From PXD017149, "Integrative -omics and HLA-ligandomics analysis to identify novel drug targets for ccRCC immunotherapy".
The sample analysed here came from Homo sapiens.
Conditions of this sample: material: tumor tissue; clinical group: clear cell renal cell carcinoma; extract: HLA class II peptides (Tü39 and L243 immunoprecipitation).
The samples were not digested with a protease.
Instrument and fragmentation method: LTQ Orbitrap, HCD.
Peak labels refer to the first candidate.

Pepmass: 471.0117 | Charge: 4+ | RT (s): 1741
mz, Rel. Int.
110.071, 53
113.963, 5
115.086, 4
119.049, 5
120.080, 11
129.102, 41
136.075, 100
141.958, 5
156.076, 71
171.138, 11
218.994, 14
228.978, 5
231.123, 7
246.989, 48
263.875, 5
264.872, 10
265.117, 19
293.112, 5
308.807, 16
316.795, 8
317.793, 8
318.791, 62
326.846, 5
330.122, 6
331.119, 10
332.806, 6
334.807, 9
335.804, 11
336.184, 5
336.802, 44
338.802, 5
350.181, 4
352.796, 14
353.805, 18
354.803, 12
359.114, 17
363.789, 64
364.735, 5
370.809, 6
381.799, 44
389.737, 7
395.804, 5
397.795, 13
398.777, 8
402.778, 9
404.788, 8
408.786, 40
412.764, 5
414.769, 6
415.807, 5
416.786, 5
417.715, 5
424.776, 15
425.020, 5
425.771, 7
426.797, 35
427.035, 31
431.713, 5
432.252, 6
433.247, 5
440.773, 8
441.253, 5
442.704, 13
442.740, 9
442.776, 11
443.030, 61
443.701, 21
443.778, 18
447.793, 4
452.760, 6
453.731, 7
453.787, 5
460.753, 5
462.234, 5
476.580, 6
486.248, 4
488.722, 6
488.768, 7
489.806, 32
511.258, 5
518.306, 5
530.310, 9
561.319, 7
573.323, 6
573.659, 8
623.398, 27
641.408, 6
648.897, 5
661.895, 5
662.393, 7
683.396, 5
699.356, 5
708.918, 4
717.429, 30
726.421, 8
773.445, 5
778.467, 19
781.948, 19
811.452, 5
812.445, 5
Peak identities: imm(H) = 110.071, imm(Y) = 136.075, y1 = 156.076, a2 = 265.117, b2 = 293.112, b5++ = 350.181, y7++ = 389.737, b6++ = 431.713, y13+++ = 530.310, y14+++ = 573.323, y14+++ M+1 = 573.659, internal PGRLAK = 623.398, b5 = 699.356, y7 = 778.467
Call: YEHRIYLQPGRLAKH - 0.99
Precursor error: +0.4 ppm | Matched intensity: 23% | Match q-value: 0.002 | Protein's organism: Homo sapiens | Observed mass: 1880.018 Da | Order not fixed by the main ion series: H3-I5, L7-Q8, P9-K14